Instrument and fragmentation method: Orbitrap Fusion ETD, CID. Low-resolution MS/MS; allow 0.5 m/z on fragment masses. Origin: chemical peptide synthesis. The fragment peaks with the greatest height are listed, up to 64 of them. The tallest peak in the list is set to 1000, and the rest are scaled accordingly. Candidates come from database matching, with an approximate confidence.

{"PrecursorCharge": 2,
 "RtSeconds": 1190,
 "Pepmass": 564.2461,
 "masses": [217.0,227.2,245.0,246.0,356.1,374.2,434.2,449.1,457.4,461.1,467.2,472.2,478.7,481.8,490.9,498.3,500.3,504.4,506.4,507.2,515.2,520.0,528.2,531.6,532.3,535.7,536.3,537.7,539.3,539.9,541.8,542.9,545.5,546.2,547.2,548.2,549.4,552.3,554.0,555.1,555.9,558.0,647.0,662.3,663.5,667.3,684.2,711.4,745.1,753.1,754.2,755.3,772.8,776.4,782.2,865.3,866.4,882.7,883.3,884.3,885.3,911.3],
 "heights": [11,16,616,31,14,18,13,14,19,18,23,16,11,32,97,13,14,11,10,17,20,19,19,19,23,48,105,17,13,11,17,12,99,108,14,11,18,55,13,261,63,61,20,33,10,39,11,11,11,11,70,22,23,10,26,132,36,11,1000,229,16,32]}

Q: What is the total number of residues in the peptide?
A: Residues: 10.

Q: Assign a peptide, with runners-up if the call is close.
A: DTEAHISEPE - 99%

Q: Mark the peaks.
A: 245.0 y2, 490.9 b9++, 555.1 precursor-H2O++, 667.3 b6, 754.2 b7, 755.3 b7 13C, 782.2 y7, 865.3 b8-H2O, 866.4 b8-H2O 13C, 883.3 b8, 884.3 b8 13C, 911.3 y8

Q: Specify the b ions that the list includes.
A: b6, b7, b8 and b9.

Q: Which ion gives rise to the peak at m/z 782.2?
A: The signal at m/z 782.2 is annotated y7: the last 7 residues (AHISEPE), charge 1+.

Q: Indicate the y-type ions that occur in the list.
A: y2, y7 and y8.

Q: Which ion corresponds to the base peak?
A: m/z 883.3 is labelled b8, which refers to the first 8 residues (DTEAHISE), charge 1+.